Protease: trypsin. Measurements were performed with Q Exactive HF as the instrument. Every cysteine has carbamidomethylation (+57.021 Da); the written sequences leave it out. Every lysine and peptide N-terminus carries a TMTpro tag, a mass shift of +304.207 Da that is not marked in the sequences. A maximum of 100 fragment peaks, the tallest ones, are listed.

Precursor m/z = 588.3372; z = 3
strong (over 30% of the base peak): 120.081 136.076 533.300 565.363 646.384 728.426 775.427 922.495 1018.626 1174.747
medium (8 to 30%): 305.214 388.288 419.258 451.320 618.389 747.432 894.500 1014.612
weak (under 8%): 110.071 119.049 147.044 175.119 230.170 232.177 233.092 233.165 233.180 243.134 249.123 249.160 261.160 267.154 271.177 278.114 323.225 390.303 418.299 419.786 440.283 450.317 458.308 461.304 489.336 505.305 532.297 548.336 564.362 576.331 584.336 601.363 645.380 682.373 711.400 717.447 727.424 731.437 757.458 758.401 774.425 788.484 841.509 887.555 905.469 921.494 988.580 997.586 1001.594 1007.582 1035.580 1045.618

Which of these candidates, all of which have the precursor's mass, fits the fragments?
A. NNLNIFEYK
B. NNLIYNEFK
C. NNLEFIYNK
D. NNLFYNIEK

NNLEFIYNK, candidate C.

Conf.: 99%
Annotated peaks: 775.427 b4, 120.081 imm(F), 533.300 b2, 922.495 b5, 728.426 y3, 565.363 y2, 646.384 b3, 136.076 imm(Y), 451.320 y1, 305.214 cleaved tag, 894.500 a5, 618.389 a3, 747.432 a4, 419.258 b1, 548.336 y2-NH3, 233.165 int FI-CO, 758.401 b4-NH3, 711.400 y3-NH3, 841.509 y4, 1035.580 b6, 505.305 a2, 988.580 y5, 905.469 b5-NH3, 278.114 int YN, 243.134 int LE, 261.160 int FI, 1007.582 a6